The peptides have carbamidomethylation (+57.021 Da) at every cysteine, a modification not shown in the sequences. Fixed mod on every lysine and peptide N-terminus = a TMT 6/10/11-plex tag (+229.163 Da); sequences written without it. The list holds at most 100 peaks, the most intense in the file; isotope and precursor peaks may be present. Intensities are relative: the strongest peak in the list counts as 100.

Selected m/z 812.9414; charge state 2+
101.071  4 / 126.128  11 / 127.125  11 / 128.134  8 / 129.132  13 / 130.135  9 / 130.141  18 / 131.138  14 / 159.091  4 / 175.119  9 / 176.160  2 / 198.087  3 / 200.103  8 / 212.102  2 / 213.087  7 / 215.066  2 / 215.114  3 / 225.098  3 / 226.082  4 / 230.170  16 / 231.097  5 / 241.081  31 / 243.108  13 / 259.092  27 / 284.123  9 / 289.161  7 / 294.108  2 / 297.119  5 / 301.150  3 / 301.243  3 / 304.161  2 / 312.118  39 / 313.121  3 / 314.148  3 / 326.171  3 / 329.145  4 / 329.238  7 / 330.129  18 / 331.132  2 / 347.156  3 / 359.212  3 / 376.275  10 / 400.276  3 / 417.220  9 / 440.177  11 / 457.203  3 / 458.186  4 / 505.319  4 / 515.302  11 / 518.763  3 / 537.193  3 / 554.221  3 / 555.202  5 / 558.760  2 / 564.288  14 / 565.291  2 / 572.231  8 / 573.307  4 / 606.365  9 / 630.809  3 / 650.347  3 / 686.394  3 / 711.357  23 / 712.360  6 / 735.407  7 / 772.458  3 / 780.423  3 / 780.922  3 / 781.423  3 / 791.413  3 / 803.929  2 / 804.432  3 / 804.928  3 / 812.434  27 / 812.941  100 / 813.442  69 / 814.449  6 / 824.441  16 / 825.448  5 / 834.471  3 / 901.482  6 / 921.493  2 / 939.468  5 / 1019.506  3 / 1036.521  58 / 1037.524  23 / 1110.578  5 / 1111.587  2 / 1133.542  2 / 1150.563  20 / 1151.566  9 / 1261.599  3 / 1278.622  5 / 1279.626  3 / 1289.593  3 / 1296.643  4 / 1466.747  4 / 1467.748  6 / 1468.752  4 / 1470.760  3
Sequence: VADFEALNCK (90%)
Modifications: only the fixed ones
Calculated mass: 1623.8696 Da
Bonds covered: 6 of 9
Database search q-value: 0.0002
Source protein: Peroxiredoxin (DQK91_00535, A0A6P1ZPG7)
Observed mass: 1623.868 Da
Residues whose order the peaks leave open: F4-E5, A6-L7, N8-C9
Identified fragments:
ion	m/z
prec++	812.941
prec++ isotope	813.442
reporter ion	130.141
intact tag	230.170
reporter ion	131.138
reporter ion	129.132
reporter ion	126.128
b(3)	515.302
reporter ion	127.125
y(1)	376.275
reporter ion	130.135
reporter ion	128.134
b(1)	329.238
y(7)	1110.578
y(9)-H2O	1278.622
y(9)	1296.643
y(5)	834.471
prec-NH3++	804.432
a(1)	301.243
b(5)	791.413
b(2)	400.276
y(9)-H2O isotope	1279.626
y(3)	650.347
prec-NH3++ isotope	804.928
y(7) isotope	1111.587
prec-H2O++	803.929

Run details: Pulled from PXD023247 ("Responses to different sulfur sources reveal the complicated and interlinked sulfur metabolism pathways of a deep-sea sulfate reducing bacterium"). The analysed material came from Oceanidesulfovibrio marinus. Cells lysed by sonication in 8 M urea; reduced, alkylated, trypsin digested; TMT labelled, pooled; high-pH reverse-phase fractionation; nanoLC-MS/MS on Q Exactive Plus, NSI positive mode, data-dependent acquisition. Conditions of this sample: run type: fraction series; strain: CS1; material: cells. Digestion protease: trypsin. Peptides were fragmented with HCD and the spectra were recorded on Q Exactive Plus.